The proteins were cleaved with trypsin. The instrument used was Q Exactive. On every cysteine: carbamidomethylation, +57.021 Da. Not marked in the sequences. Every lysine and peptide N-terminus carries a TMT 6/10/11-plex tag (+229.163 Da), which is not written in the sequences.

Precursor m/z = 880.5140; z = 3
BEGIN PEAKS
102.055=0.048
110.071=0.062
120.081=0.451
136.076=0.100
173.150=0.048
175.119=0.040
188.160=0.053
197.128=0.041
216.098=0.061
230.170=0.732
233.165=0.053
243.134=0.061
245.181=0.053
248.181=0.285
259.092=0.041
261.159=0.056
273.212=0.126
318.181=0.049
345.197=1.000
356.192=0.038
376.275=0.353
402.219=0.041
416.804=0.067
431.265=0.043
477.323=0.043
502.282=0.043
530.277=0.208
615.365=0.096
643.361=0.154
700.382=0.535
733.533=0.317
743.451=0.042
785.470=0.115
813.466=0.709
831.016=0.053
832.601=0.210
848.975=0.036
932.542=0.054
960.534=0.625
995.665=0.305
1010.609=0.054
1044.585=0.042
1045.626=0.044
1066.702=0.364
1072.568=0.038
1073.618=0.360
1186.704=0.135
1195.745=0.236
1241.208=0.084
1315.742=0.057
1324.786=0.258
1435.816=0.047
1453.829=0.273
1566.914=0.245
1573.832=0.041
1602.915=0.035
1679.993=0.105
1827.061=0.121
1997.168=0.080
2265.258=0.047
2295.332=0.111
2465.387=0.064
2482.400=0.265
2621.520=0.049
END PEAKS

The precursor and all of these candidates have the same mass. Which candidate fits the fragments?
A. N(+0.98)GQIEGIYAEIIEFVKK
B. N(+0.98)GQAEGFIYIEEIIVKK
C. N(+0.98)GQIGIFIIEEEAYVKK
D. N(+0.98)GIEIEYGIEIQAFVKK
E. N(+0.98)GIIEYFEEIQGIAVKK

N(+0.98)GQIGIFIIEEEAYVKK, choice C. Count the b and y ions that match: 10 for A, 8 for B, 25 for C, 7 for D and 7 for E.

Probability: 0.99
Ion assignments:
102.055 → immonium E
120.081 → immonium F
136.076 → immonium Y
230.170 → intact tag
233.165 → int IF-CO
243.134 → int IE
259.092 → int EE
261.159 → int IF
318.181 → int GIF
345.197 → b1
356.192 → int GQIG
376.275 → y1
402.219 → b2
416.804 → y3(2+)
431.265 → int IGIF
502.282 → a3
530.277 → b3
615.365 → a4
643.361 → b4
700.382 → b5
733.533 → y2
785.470 → a6
813.466 → b6
832.601 → y3
932.542 → a7
960.534 → b7
995.665 → y4
1045.626 → a8
1066.702 → y5
1073.618 → b8
1186.704 → b9
1195.745 → y6
1315.742 → b10
1324.786 → y7
1435.816 → y8-H2O
1453.829 → y8
1566.914 → y9
1573.832 → b12
1679.993 → y10
1827.061 → y11
1997.168 → y13
2295.332 → y16